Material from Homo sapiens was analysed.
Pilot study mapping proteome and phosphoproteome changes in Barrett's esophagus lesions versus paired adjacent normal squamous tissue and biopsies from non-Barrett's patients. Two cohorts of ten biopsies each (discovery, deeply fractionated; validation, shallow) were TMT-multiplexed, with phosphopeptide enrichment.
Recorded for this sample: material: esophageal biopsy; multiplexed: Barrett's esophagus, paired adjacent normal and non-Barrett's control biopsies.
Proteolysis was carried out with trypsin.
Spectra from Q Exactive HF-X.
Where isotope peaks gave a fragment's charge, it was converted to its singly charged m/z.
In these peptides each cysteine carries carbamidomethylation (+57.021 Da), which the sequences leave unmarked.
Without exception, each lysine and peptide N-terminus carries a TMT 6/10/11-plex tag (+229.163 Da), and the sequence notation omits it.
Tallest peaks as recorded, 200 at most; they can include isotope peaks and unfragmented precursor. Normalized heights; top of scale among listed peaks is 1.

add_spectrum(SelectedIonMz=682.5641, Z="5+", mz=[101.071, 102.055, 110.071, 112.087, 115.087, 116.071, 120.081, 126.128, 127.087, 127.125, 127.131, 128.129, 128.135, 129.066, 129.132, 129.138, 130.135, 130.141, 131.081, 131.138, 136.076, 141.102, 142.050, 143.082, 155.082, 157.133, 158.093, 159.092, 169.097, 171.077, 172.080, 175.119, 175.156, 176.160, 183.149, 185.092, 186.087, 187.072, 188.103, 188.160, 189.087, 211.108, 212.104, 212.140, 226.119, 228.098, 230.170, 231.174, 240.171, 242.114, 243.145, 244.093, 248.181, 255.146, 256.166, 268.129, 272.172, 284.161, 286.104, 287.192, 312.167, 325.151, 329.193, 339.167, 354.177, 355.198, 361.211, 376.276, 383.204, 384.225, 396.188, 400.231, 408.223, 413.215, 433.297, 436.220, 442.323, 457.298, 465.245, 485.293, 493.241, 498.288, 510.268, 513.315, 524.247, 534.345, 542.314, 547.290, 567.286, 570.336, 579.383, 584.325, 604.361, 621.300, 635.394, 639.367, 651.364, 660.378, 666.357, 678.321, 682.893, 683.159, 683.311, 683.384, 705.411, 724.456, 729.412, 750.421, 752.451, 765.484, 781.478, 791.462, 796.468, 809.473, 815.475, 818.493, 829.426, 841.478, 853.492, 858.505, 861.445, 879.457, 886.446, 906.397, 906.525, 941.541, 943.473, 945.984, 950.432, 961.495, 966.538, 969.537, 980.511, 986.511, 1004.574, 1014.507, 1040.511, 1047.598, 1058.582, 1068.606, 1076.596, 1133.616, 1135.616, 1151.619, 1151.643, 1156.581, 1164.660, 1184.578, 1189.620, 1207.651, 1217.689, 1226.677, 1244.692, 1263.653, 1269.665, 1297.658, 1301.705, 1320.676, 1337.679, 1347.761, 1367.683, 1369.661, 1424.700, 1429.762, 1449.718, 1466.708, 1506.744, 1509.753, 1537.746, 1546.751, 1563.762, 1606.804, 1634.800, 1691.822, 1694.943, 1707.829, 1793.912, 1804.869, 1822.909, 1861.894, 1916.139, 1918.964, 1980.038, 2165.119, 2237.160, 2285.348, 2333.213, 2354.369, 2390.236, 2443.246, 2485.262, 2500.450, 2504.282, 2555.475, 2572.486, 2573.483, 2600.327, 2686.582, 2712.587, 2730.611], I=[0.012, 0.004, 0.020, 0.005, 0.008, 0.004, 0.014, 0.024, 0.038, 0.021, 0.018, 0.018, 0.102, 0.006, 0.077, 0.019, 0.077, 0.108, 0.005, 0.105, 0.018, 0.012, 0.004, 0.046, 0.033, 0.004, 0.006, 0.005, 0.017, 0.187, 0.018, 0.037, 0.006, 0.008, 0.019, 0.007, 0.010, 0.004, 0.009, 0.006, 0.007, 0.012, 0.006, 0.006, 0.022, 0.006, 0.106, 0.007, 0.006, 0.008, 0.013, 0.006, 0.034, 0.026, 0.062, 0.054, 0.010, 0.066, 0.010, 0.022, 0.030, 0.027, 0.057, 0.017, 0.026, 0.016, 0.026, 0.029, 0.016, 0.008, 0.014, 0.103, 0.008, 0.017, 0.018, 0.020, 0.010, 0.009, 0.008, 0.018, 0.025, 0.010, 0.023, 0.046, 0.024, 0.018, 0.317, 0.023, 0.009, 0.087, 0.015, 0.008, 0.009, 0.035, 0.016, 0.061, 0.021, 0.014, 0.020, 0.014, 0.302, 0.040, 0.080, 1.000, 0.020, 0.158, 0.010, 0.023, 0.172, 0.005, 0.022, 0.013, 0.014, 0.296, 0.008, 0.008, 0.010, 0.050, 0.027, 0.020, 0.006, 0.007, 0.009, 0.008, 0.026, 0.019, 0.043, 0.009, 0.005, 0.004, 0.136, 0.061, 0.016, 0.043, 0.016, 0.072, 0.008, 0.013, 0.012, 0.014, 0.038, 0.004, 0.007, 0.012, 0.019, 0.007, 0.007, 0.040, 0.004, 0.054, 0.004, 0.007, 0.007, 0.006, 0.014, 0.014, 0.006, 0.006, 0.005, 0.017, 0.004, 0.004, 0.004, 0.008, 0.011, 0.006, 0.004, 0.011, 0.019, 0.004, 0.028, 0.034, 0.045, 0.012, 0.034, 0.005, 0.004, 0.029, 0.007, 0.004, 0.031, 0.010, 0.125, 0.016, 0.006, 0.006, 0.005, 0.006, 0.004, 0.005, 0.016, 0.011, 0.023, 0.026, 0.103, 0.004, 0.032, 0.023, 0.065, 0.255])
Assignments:
imm Q 101.07
imm E 102.06
imm R-NH3 112.09
reporter 126.13
GP-CO internal 127.09
reporter 127.13
reporter 127.13
reporter 128.13
reporter 128.14
AG internal 129.07
reporter 129.13
reporter 129.14
reporter 130.14
reporter 130.14
reporter 131.14
PA-CO internal 141.10
P[+15.9949]G-CO internal 143.08
GP internal 155.08
y1-NH3 158.09
PA internal 169.10
P[+15.9949]G internal 171.08
P[+15.9949]G internal isotope 172.08
y1 175.12
AP[+15.9949] internal 185.09
GQ internal 186.09
GE internal 187.07
PP[+15.9949] internal 211.11
GPA internal 226.12
cleaved tag 230.17
cleaved tag isotope 231.17
QP[+15.9949] internal 242.11
GEG internal 244.09
y2-NH3 255.15
GPP[+15.9949] internal 268.13
y2 272.17
P[+15.9949]GL internal 284.16
P[+15.9949]GD internal 286.10
b1 287.19
y3-NH3 312.17
GPP[+15.9949]G internal 325.15
y3 329.19
P[+15.9949]GPA internal 339.17
PAGQ internal 354.18
AP[+15.9949]GL internal 355.20
y4-NH3 383.20
P[+15.9949]GPAG internal 396.19
y4 400.23
PP[+15.9949]GPA internal 436.22
a3 457.30
b3 485.29
PP[+15.9949]GPAG internal 493.24
y5 513.32
P[+15.9949]GPAGQ internal 524.25
b4 542.31
y6 570.34
b5 639.37
y7-NH3 666.36
a6 724.46
b6 752.45
a7 781.48
b7-H2O 791.46
y8 796.47
b7 809.47
P[+15.9949]GDKGE internal 829.43
y9 853.49
b8 906.53
y10 966.54
b10-H2O 1058.58
b10 1076.60
y13 1151.62
b12-H2O 1226.68
b12 1244.69
b24-H2O++ 1269.67
b13 1301.71
y15 1337.68
b14 1429.76
y16 1694.94
y19 1980.04
y21 2165.12
y23 2333.21
y24 2390.24
b23 2443.25
y25-H2O 2485.26
y26 2600.33
Call: GPTGPIGPP[+15.9949]GPAGQP[+15.9949]GDKGEGGAP[+15.9949]GLP[+15.9949]GIAGPR (75%); something else (25%)
Precursor neutral mass: 3407.784 Da